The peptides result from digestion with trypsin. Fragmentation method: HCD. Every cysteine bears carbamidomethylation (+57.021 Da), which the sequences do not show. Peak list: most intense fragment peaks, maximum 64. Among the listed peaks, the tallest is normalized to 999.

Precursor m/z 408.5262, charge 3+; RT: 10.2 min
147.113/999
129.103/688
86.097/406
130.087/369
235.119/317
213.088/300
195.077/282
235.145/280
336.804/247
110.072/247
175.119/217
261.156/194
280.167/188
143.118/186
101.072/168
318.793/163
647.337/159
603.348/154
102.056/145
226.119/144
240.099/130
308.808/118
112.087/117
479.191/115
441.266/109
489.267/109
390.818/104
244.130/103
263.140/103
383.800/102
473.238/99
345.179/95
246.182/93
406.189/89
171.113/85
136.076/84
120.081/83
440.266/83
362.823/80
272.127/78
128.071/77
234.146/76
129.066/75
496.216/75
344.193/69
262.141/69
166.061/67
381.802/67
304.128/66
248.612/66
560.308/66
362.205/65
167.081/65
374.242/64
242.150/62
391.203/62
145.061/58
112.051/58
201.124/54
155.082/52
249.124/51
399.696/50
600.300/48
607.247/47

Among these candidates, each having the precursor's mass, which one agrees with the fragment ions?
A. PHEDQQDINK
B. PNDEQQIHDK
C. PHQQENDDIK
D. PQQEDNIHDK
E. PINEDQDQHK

Best fit: A

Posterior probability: 99%
Ion assignments:
  147.113 y1
  129.103 y1-H2O
  86.097 L/I immonium
  130.087 y1-NH3
  235.119 b2
  110.072 H immonium
  261.156 y2
  101.072 Q immonium
  102.056 E immonium
  240.099 b4²⁺
  479.191 b4
  489.267 y4
  244.130 y2-NH3
  304.128 b5²⁺
  374.242 y3
  600.300 y5-NH3
  607.247 b5